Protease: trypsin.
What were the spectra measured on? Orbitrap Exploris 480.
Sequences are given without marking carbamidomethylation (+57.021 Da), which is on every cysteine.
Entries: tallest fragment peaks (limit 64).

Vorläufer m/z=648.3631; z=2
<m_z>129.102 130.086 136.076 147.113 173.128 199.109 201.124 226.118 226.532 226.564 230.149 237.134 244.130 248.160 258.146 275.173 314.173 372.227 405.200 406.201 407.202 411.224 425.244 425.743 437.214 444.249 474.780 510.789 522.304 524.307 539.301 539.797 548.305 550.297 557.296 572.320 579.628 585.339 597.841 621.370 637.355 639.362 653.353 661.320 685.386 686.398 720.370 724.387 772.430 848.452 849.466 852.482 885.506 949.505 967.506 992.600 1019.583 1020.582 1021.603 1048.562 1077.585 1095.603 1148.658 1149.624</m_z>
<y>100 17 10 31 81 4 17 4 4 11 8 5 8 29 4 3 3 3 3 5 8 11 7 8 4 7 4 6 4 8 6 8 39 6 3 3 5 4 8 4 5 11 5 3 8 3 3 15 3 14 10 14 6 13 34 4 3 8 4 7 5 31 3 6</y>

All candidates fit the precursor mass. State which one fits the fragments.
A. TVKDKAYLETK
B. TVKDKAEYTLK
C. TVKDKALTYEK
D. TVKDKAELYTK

D = TVKDKAELYTK.

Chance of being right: 99%
Assignments: 129.10: y(1)-18; 173.13: a(2); 548.31: y(9)^2+; 967.51: y(8); 147.11: y(1); 1095.60: y(9); 248.16: y(2); 201.12: b(2); 130.09: y(1)-17; 724.39: y(6); 852.48: y(7); 949.51: y(8)-18; 639.36: precursor-18^2+; 411.22: y(3); 136.08: imm(Y); 230.15: y(2)-18; 597.84: y(10)^2+; 539.80: y(9)-17^2+; 244.13: internal KD; 524.31: y(4); 1048.56: b(9); 444.25: b(4); 885.51: b(8); 1149.62: b(10); 539.30: y(9)-18^2+; 406.20: internal ELY; 1077.59: y(9)-18; 653.35: y(5); 372.23: internal KDK; 314.17: internal AEL